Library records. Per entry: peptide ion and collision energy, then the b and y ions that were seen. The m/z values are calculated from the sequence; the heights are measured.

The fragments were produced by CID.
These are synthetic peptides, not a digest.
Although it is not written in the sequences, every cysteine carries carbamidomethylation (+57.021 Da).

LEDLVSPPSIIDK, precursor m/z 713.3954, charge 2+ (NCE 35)
243.1339 3 b2+
262.1397 1 y2+
358.1609 10 b3+
375.2238 2 y3+
471.2449 9 b4+
570.3134 40 b5+
657.3454 22 b6+
672.3926 3 y6+
769.4454 52 y7+
856.4775 100 y8+
955.5459 22 y9+
1051.5670 3 b10+
1068.6299 3 y10+
1164.6511 4 b11+
1183.6569 7 y11+
1279.6780 2 b12+

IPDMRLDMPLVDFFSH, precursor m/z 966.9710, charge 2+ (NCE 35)
390.1772 6 y3+
535.2621 1 b9++
537.2456 21 y4+
613.3126 3 b5+
641.3383 2 b11++
652.2725 22 y5+
698.8518 5 b12++
726.3967 3 b6+
738.8688 2 y12++
751.3409 9 y6+
772.3860 3 b13++
804.3891 100 y13++
841.4236 48 b7+
845.9202 1 b14++
861.9025 35 y14++
864.4250 3 y7+
889.4362 3 b15++
910.4290 13 y15++
972.4641 14 b8+
1069.5168 4 b9+
1092.5183 28 y9+
1182.6010 9 b10+
1207.5452 3 y10+
1281.6694 28 b11+
1320.6293 3 y11+
1396.6963 31 b12+
1543.7648 8 b13+
1607.7709 1 y13+
1690.8331 14 b14+
1777.8652 12 b15+

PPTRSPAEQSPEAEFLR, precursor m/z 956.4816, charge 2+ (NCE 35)
418.7167 7 b8++
435.2714 35 y3+
452.2616 13 b4+
482.7460 2 b9++
539.2936 7 b5+
564.3140 4 y4+
574.7884 4 b11++
635.3511 80 y5+
636.3464 24 b6+
687.3384 7 y12++
707.3835 9 b7+
739.3495 9 b14++
764.3937 4 y6+
808.9050 15 y14++
812.8837 7 b15++
836.4261 72 b8+
859.4288 39 y15++
861.4465 24 y7+
869.4258 7 b16++
907.9552 28 y16++
948.4785 100 y8+
964.4847 11 b9+
1051.5167 13 b10+
1076.5371 61 y9+
1205.5797 9 y10+
1276.6168 4 y11+
1277.6121 70 b12+
1348.6492 7 b13+
1373.6696 54 y12+
1460.7015 48 y13+
1477.6918 39 b14+
1624.7601 7 b15+
1737.8442 22 b16+

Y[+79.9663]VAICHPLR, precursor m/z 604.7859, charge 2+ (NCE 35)
175.1190 5 y1+
288.2030 9 y2+
341.6763 9 y5++
343.1053 51 b2+
385.2558 58 y3+
398.2184 6 y6++
412.6617 6 b6++
414.1425 56 b3+
433.7369 100 y7++
461.1880 3 b7++
483.2711 23 y8++
517.7301 8 b8++
522.3147 54 y4+
527.2265 13 b4+
682.3453 100 y5+
687.2572 12 b5+
795.4294 50 y6+
824.3161 37 b6+
866.4665 36 y7+
921.3688 3 b7+
965.5349 10 y8+
1034.4529 19 b8+

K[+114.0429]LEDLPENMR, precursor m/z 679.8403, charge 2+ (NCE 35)
306.1594 2 y2+
356.2292 17 b2+
357.1951 4 b5++
380.1945 1 y6++
405.7214 1 b6++
420.2024 7 y3+
437.7080 1 y7++
485.2718 19 b3+
502.2293 1 y8++
527.2642 2 b8++
549.2449 5 y4+
558.7713 3 y9++
592.7844 2 b9++
600.2988 20 b4+
646.2977 100 y5+
713.3828 52 b5+
759.3818 32 y6+
810.4356 2 b6+
874.4088 30 y7+
939.4782 3 b7+
1003.4513 66 y8+
1053.5211 2 b8+
1116.5354 5 y9+
1184.5616 3 b9+

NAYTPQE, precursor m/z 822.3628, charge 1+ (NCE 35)
276.1190 2 y2+
373.1718 100 y3+
450.1983 5 b4+
474.2195 20 y4+
547.2511 2 b5+
637.2828 9 y5+
675.3097 5 b6+
708.3199 1 y6+

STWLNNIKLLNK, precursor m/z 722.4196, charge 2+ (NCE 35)
261.1557 23 y2+
374.2398 20 y3+
375.1663 29 b3+
478.7980 5 y8++
479.2613 3 b8++
487.3239 51 y4+
488.2504 25 b4+
535.8033 8 b9++
592.3453 14 b10++
602.2933 22 b5+
615.4188 26 y5+
628.3797 75 y10++
649.3668 8 b11++
678.9036 36 y11++
716.3362 2 b6+
728.5029 3 y6+
829.4203 4 b7+
842.5458 34 y7+
956.5887 100 y8+
957.5153 48 b8+
1069.6729 46 y9+
1070.5994 32 b9+
1183.6833 24 b10+
1255.7521 10 y10+
1297.7263 17 b11+

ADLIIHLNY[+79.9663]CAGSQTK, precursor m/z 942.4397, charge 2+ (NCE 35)
300.1554 10 b3+
376.2191 2 y3+
413.2395 17 b4+
445.7584 2 b8++
463.2511 7 y4+
520.2725 13 y5+
526.3235 13 b5+
554.7101 2 y9++
567.2732 4 b9++
591.3097 12 y6+
611.2521 3 y10++
647.2885 2 b10++
663.3824 36 b6+
679.7816 54 y11++
682.8071 3 b11++
711.3178 3 b12++
736.3236 48 y12++
751.3403 17 y7+
754.8338 4 b13++
776.4665 39 b7+
792.8657 24 y13++
818.8631 2 b14++
849.4077 100 y14++
869.3870 13 b15++
890.5094 19 b8+
906.9211 7 y15++
994.3700 22 y8+
1108.4128 76 y9+
1133.5391 15 b9+
1221.4969 77 y10+
1293.5697 12 b10+
1358.5559 88 y11+
1364.6068 18 b11+
1421.6283 9 b12+
1471.6399 22 y12+
1508.6604 3 b13+
1636.7189 9 b14+
1737.7666 2 b15+

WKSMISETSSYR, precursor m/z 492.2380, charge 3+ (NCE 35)
175.1190 6 y1+
201.6104 3 b3++
256.6268 6 y4++
307.1506 26 y5++
315.1815 11 b2+
323.6727 11 b5++
338.1823 17 y2+
367.1887 11 b6++
371.6719 9 y6++
415.1880 26 y7++
425.2143 51 y3+
431.7100 54 b7++
471.7300 14 y8++
482.2339 100 b8++
512.2463 97 y4+
525.7499 11 b9++
533.2541 9 b4+
569.2659 9 b10++
580.7662 9 y10++
613.2940 80 y5+
644.8137 9 y11++
646.3381 46 b5+
650.7975 6 b11++
733.3702 17 b6+
742.3366 17 y6+
829.3687 11 y7+
862.4128 17 b7+

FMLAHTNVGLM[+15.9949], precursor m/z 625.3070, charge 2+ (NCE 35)
279.1162 20 b2+
300.6518 2 b5++
336.1588 35 y3+
392.2002 5 b3+
408.1971 1 b7++
435.2272 19 y4+
463.2374 5 b4+
486.2526 10 y9++
542.7841 21 b10++
549.2701 21 y5+
551.7728 26 y10++
600.2963 14 b5+
650.3178 7 y6+
701.3439 7 b6+
787.3767 10 y7+
815.3868 18 b7+
858.4138 15 y8+
914.4553 98 b8+
971.4767 57 b9+
1084.5608 100 b10+
1102.5383 1 y10+